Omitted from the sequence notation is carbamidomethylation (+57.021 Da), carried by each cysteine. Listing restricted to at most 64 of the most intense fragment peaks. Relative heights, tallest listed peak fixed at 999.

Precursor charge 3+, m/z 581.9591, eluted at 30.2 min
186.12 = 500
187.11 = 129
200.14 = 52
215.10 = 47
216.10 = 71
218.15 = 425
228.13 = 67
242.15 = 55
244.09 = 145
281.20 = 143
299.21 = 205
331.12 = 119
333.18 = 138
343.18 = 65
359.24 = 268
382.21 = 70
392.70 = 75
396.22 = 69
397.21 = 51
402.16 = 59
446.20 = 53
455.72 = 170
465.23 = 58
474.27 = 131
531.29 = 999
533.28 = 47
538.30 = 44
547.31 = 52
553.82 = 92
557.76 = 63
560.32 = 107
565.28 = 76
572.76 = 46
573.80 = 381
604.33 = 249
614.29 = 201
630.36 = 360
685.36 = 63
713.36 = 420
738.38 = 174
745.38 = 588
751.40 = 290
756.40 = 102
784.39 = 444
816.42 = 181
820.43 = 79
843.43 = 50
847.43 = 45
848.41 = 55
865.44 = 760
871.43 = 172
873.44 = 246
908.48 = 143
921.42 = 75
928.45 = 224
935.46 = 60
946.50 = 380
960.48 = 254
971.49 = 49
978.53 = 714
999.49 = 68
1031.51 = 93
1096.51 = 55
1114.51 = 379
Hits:
1. SSDRPAVASGADVGDALR	99%
Elemental formula: C70H118N24O28
Calculated mass: 1742.8547 Da
Matched intensity: 52%
Protein match: Dolichyl-phosphate-mannose--protein mannosyltransferase (CTHT_0008630, G0S039)
Location: 3-20
Species: Chaetomium thermophilum
Specificity: one end was not made by the enzyme
Peaks accounted for: int(DV-CO) 187.11 | int(DV) 215.10 | int(ASG) 216.10 | int(AVA) 242.15 | int(GAD) 244.09 | int(SGAD) 331.12 | y3 359.24 | b8++ 392.70 | b4 446.20 | b10-H2O++ 455.72 | y4 474.27 | y5 531.29 | b12++ 557.76 | b6 614.29 | y6 630.36 | a7 685.36 | b7 713.36 | y7 745.38 | a8 756.40 | b8 784.39 | y8 816.42 | a9 843.43 | b9 871.43 | y9 873.44 | b10 928.45 | y10 960.48 | a11 971.49 | b11 999.49 | y11 1031.51 | b12-H2O 1096.51 | b12 1114.51

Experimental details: Organism of origin: Thermochaetoides thermophila. Mitochondrial complex I was purified from the thermophilic fungus Chaetomium thermophilum for a cryo-EM structure study. A single proteomic run checks the protein composition of the purified complex. Sample details: material: purified mitochondrial complex I. Protease used: trypsin. MS instrument: Orbitrap Fusion Lumos | fragmentation: HCD.